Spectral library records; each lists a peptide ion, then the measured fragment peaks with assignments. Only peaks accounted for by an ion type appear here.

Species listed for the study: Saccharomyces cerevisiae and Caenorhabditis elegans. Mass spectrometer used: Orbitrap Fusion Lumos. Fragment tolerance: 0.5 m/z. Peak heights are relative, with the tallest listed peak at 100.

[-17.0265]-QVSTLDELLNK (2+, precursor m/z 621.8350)
129.1	57 <y1-H2O>
147.1	45 <y1>
183.1	59 <a2>
211.1	23 <b2>
243.1	34 <y2-H2O>
261.1	100 <y2>
298.2	24 <b3>
357.1	21 <y3-NH3 or y6-H2O^2>
374.2	50 <y3>
381.2	76 <b4-H2O>
399.2	26 <b4>
487.3	31 <y4>
616.3	29 <y5>
731.4	76 <y6>
732.4	23 <y6 M+1>
844.5	61 <y7>
Match confidence: confident

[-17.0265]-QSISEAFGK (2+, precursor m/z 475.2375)
120.2	17 <F immonium>
129.1	41 <y1-H2O>
147.1	39 <y1>
171.1	45 <a2>
186.1	29 <y2-H2O>
199.0	44 <b2>
204.2	100 <y2>
284.1	23 <a3>
351.2	57 <y3>
352.2	18 <y3 M+1>
422.2	67 <y4>
533.2	17 <y5-H2O>
551.3	34 <y5>
552.3	17 <y5 M+1>
638.3	64 <y6>
639.3	24 <y6 M+1>
Match confidence: confident